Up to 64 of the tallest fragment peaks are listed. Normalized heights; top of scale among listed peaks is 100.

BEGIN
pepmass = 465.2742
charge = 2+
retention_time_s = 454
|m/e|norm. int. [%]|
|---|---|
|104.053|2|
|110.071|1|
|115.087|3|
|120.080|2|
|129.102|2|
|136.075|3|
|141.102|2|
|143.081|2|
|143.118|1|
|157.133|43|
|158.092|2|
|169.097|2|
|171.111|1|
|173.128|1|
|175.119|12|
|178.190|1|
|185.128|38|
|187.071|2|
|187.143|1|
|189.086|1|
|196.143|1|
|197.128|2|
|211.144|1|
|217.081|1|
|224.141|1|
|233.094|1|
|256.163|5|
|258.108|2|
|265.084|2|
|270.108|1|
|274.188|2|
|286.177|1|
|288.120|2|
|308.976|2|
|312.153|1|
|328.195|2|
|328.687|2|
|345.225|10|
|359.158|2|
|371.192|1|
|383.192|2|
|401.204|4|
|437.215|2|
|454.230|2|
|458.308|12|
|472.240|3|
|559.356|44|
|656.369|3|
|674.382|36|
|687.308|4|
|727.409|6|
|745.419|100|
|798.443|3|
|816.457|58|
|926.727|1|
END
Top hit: LAADTLAVR
Probability: 99%
Precursor mass error: -0.4 ppm; Intensity explained: 91%; Bonds covered: 8 of 8; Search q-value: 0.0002; Observed mass: 928.534 Da
Matched peaks:
- internal AA-CO, 115.087
- internal AA, 143.081
- internal AV-CO, 143.118
- a2, 157.133
- y1-NH3, 158.092
- internal AV, 171.111
- y1, 175.119
- b2, 185.128
- internal AD, 187.071
- internal DT-CO, 189.086
- internal DT, 217.081
- b3, 256.163
- internal AAD, 258.108
- internal ADT-H2O, 270.108
- y2, 274.188
- internal TLA, 286.177
- internal ADT, 288.120
- y3-NH3, 328.195
- y6-H2O 2+, 328.687
- y3, 345.225
- internal AADT, 359.158
- b4, 371.192
- internal ADTL, 401.204
- b5-H2O, 454.230
- y4, 458.308
- b5, 472.240
- y5, 559.356
- y6, 674.382
- y7-H2O, 727.409
- y7, 745.419
- y8-H2O, 798.443
- y8, 816.457

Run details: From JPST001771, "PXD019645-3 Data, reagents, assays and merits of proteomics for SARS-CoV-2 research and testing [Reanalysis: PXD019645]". Enzyme: trypsin. Mass spectrometer used: Orbitrap Fusion Lumos.